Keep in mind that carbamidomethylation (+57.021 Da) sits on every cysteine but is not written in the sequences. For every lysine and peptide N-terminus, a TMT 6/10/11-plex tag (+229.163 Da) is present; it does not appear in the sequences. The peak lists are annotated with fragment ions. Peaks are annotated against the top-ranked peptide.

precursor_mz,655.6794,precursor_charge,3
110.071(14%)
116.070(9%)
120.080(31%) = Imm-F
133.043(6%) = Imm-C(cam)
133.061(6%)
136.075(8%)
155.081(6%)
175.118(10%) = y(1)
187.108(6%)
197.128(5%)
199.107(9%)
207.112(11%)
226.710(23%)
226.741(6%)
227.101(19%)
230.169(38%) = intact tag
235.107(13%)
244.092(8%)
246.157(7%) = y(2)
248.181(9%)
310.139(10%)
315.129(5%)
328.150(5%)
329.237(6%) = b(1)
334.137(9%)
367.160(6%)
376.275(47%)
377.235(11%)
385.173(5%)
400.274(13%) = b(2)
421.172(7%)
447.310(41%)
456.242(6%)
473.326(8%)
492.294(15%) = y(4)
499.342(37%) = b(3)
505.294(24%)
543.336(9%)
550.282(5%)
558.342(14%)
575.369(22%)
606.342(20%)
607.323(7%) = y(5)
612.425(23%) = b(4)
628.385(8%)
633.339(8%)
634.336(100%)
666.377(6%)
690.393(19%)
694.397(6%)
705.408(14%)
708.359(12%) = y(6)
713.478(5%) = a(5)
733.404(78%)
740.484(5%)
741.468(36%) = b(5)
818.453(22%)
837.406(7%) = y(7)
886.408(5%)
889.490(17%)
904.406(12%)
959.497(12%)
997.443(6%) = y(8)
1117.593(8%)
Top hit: VAVIELNCETDFVAR
Match probability: 99%
Calculated mass: 1964.0240 Da; Bond coverage: 12 of 14; Protein match: Elongation factor Ts, mitochondrial (EFTS, Q5XF75)

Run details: Source organism: Arabidopsis thaliana. Sample conditions: material: whole seedlings. Cleavage enzyme: trypsin. Recorded with HCD fragmentation (instrument: Q Exactive).